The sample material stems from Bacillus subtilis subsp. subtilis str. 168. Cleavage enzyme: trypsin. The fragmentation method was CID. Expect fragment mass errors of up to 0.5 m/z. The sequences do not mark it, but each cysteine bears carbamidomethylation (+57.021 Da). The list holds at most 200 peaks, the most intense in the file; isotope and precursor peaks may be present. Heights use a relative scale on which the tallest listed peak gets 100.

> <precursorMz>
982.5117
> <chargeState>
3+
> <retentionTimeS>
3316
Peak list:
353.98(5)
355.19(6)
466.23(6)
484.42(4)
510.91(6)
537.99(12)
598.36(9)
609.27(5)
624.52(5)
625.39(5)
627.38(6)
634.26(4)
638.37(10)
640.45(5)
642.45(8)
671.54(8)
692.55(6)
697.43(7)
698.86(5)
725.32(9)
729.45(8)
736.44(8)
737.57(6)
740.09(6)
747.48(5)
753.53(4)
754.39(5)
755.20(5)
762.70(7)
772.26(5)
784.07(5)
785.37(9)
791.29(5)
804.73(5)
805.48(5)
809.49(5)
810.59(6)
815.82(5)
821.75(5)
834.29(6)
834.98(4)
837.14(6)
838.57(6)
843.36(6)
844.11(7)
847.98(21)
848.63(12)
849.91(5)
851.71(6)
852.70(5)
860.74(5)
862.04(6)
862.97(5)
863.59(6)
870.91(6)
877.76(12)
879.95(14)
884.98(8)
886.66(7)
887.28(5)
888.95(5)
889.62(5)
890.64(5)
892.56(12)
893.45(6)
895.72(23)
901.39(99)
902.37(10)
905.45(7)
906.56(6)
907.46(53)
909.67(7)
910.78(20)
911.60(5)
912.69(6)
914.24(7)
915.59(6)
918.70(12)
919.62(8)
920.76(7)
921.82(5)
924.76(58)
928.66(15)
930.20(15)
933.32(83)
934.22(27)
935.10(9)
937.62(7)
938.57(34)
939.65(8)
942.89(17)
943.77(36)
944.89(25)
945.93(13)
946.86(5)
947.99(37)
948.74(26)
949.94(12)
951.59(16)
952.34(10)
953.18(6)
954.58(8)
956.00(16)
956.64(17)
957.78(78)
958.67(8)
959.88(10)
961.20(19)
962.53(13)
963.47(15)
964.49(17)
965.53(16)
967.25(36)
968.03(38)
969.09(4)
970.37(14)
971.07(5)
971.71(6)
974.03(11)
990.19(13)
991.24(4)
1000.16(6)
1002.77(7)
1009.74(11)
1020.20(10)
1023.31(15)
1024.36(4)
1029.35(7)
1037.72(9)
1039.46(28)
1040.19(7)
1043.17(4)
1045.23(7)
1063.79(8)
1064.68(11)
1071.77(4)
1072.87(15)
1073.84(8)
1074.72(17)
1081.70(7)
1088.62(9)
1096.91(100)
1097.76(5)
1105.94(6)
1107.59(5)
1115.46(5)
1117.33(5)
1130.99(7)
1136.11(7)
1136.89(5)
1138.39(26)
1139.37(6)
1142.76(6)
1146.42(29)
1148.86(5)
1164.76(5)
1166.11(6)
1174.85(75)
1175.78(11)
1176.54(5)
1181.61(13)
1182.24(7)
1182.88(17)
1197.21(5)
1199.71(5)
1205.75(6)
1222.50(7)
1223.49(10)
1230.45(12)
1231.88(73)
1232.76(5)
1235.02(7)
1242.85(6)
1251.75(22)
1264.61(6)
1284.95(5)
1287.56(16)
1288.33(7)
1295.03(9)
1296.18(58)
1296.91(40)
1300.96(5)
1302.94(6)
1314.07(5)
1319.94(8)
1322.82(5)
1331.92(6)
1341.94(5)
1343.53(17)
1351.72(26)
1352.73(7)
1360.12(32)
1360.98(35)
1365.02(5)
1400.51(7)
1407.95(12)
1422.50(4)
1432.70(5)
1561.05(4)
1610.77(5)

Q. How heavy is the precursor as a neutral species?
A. The value is 2944.513 Da, the product of (m/z − 1.00728) and 3.

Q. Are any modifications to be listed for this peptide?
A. Yes, it carries oxidation on M22.

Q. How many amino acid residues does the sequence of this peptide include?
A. A total of 27 residues.

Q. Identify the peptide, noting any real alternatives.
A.
* LLQENGVDVIGISEVTGFPEIM(+15.99)DGRLK (prob. 99%)

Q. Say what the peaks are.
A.
1074.72,y9
537.99,y9++
847.98,y15++
933.32,y17++
1039.46,y19++
1096.91,y20++
1146.42,y21++
1174.85,y22++
1231.88,y23++
1296.18,y24++
1360.12,y25++
907.46,y25+++
355.19,b3
484.42,b4
598.36,b5
754.39,b7
1081.70,b10
1251.75,b12
1343.53,b25++
638.37,b6-NH3

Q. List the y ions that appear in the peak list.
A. y9, y15, y17, y19, y20, y21, y22, y23, y24 and y25.

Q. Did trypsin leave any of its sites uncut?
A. After R25; 1 in total.

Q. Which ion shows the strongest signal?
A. The ion at m/z 1096.91 is y20++, corresponding to the last 20 residues (DVIGISEVTGFPEIMDGRLK), charge 2+.

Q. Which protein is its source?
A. Bifunctional purine biosynthesis protein PurH (purH, P12048), residues 39 to 65.